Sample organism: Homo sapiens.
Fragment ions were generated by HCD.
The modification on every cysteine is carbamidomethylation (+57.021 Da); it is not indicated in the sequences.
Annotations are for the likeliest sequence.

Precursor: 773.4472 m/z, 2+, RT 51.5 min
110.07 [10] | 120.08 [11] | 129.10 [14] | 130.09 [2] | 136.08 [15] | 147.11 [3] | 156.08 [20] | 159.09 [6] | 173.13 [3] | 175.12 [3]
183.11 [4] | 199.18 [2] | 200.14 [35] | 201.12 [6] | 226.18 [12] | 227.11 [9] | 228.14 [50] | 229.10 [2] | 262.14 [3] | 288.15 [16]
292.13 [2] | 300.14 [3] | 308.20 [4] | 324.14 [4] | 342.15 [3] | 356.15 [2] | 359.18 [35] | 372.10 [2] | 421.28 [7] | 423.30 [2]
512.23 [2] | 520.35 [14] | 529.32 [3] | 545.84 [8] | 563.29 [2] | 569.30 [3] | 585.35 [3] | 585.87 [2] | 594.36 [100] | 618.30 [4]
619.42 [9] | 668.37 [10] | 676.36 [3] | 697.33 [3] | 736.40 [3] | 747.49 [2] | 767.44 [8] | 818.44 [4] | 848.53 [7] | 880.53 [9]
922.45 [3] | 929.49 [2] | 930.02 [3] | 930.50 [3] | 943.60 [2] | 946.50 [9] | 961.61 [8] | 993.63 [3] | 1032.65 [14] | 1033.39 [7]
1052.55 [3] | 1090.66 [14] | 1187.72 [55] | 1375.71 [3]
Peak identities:
y1 +H 156.08
y2 +A 227.11
y5 +QTL 569.30
y6 +V 668.37
y7 +V 767.44
y8 +L 880.53
y10 +PL 1090.66
y10++ 545.84
y11 +P 1187.72
y11++ 594.36
b2 +NL 228.14
b3 +M 359.18
y11-H2O++ 585.35
b3-NH3 342.15
a2 200.14
MP internal 229.10
PPL internal 308.20
PPLL internal 421.28
PPLLV internal 520.35
PPLLVV internal 619.42
imm(H) 110.07
Leading candidate: NLMPPLLVVQTLAH
Estimated probability: 99%
Formula: C71H120N18O18S
Monoisotopic mass: 1544.8749 Da
Intensity explained: 65%
Bonds covered: 9 of 13
Protein's organism: Homo sapiens
Measured neutral mass: 1544.880 Da
Order taken from the database: N1-L2, P5-L6, Q10-L12